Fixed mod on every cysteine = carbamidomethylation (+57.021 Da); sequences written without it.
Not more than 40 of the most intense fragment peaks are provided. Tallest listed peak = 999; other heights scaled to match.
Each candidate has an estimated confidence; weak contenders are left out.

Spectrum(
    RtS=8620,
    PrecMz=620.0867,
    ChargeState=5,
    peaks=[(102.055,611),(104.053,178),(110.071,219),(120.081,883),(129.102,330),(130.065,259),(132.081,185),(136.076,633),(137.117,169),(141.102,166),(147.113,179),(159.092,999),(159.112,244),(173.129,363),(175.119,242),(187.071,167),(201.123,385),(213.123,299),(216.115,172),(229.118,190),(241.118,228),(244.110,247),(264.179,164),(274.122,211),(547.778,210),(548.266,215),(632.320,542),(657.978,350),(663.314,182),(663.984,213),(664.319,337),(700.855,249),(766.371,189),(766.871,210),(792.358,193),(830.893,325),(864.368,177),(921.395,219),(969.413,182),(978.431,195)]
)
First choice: KEFGDTGEGWETVEMHPAYTEEELRR (confidence 0.90)
PTMs: none | Chemical formula: C134H198N36O47S | Precursor error: +1.3 ppm | Protein's organism: Homo sapiens | Measured neutral mass: 3095.397 Da
Matched peaks: [(102.055, "Imm-E"), (104.053, "Imm-M"), (110.071, "Imm-H"), (120.081, "Imm-F"), (136.076, "Imm-Y"), (159.092, "Imm-W"), (173.129, "TV-CO internal"), (175.119, "y1"), (187.071, "GE internal"), (201.123, "TV internal"), (216.115, "GW-CO internal"), (229.118, "VE internal"), (241.118, "b2-NH3"), (244.110, "GW internal"), (632.320, "y10++"), (663.984, "y16+++"), (664.319, "y16+++ isotope"), (700.855, "y11++"), (766.371, "y12++"), (766.871, "y12++ isotope"), (830.893, "y13++"), (864.368, "b8"), (921.395, "b9")]

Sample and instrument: The sample is from Homo sapiens. The study characterizes the proteome of gland-confined prostate tumors and adjacent non-malignant prostate tissue from formalin-fixed paraffin-embedded radical prostatectomy specimens. Tissue lysates were quantified against a Super-SILAC spike-in standard and fractionated by strong anion exchange; this part holds fractions from four specimens. Conditions of this sample: material: prostate tissue (FFPE); method: Super-SILAC spike-in, Q Exactive; extract: whole cell protein extract, FASP, SAX fractionated. Proteins were subjected to digestion with trypsin. Peptides were fragmented with HCD.